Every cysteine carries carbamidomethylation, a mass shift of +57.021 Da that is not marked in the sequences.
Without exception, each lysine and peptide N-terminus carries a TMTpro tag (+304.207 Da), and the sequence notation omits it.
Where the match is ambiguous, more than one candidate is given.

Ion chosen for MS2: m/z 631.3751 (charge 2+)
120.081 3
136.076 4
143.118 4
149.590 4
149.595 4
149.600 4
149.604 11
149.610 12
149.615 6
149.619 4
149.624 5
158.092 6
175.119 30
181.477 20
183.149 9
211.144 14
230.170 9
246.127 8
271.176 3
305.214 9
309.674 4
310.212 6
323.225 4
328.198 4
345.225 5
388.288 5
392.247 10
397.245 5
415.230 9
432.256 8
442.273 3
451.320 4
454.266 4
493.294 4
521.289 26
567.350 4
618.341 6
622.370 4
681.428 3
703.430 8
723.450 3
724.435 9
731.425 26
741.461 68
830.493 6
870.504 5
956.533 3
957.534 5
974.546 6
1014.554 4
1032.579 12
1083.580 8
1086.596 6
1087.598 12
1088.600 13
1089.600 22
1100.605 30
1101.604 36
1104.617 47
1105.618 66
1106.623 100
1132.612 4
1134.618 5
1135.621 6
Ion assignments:
y_1: 175.119
y_3: 345.225
y_4: 432.256
y_7: 741.461
y_8: 870.504
b_1: 392.247
b_2: 521.289
b_3: 618.341
b_4: 731.425
b_5: 830.493
b_7: 974.546
y_1-NH3: 158.092
y_2-NH3: 271.176
y_3-NH3: 328.198
y_4-NH3: 415.230
y_7-H2O: 723.450
y_7-NH3: 724.435
b_7-H2O: 956.533
a_2: 493.294
a_4: 703.430
precursor-H2O++: 622.370
internal PLV: 310.212
internal PLVS: 397.245
internal PLVSG: 454.266
internal PLVSGI: 567.350
cleaved tag: 305.214
Potential peptides:
* SEPLVSGIR - 99%
Chemical formula: C49[13C]7H97N13[15N]2O17; Cleavages seen: 8 of 8; Neutral mass: 1260.736 Da; Stretches of unproven order: none

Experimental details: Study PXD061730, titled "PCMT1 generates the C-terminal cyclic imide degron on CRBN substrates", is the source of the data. The study's record names Homo sapiens and Mus musculus. Proteolysis was carried out with trypsin. The spectra come from Orbitrap Eclipse, and fragmentation was by HCD.